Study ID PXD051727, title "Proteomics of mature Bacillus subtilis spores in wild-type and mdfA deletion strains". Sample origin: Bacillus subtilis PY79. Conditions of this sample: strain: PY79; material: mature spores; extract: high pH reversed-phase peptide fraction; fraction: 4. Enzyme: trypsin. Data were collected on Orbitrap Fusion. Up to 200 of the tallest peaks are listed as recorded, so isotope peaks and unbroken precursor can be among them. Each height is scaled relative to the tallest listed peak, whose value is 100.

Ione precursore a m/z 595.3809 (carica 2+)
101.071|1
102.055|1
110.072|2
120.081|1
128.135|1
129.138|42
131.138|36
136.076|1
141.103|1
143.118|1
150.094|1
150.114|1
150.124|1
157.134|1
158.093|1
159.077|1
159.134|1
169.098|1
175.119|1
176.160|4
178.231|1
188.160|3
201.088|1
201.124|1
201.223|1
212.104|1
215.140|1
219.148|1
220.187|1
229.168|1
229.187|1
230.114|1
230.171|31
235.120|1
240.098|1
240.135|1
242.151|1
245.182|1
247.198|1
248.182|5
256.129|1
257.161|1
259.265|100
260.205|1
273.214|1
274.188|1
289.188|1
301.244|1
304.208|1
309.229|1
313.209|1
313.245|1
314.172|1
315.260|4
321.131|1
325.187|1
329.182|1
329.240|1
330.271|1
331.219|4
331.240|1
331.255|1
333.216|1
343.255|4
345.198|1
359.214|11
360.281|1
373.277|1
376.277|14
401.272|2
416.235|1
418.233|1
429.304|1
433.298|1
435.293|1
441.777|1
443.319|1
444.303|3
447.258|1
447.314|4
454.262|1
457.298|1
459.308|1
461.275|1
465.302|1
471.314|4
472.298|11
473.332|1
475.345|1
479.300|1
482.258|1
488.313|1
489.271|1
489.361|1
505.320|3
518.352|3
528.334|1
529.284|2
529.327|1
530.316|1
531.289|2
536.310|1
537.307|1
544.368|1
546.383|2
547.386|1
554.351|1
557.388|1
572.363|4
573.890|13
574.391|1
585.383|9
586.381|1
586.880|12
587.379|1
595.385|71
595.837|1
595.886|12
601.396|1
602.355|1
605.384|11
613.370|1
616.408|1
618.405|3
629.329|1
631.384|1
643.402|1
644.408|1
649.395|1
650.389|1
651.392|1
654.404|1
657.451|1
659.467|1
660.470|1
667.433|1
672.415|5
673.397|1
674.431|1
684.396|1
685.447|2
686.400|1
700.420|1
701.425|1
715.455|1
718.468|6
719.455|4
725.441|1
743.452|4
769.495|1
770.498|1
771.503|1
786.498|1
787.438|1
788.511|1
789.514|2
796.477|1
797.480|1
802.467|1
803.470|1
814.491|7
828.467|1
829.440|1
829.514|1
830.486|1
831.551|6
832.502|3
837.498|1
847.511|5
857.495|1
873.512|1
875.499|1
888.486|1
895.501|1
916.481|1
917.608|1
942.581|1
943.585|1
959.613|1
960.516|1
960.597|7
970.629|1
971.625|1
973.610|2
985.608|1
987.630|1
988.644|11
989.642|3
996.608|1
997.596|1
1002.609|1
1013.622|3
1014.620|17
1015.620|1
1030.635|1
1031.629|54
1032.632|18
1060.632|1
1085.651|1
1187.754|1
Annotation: 102.055 (imm E); 128.135 (reporter ion); 129.138 (reporter ion); 131.138 (reporter ion); 212.104 (int(SAA-H2O)); 230.114 (int(SAA)); 230.171 (cleaved tag); 331.219 (a1); 359.214 (b1); 376.277 (y1); 429.304 (y2-H2O); 444.303 (a2); 447.314 (y2); 472.298 (b2); 518.352 (y3); 557.388 (a3); 585.383 (b3); 586.381 (b3 iso1); 595.385 (parent 2+); 595.886 (parent 2+ iso1); 605.384 (y4); 654.404 (b4-H2O); 672.415 (b4); 715.455 (a5); 718.468 (y5); 725.441 (b5-H2O); 743.452 (b5); 786.498 (a6); 796.477 (b6-H2O); 797.480 (b6-H2O iso1); 814.491 (b6); 831.551 (y6)
Match: [TMT6plex]-ELISAAK[TMT6plex] - confident
Elemental formula: C48[13C]8H98N10[15N]2O15; Error: -0.9 ppm; Backbone bonds with an ion: 6 of 6; Source protein: Bifunctional non-homologous end joining protein LigD (ligd, O34398); Residues: 143-149; Organism: Bacillus subtilis; Observed mass: 1188.747 Da; Order not fixed by the main ion series: none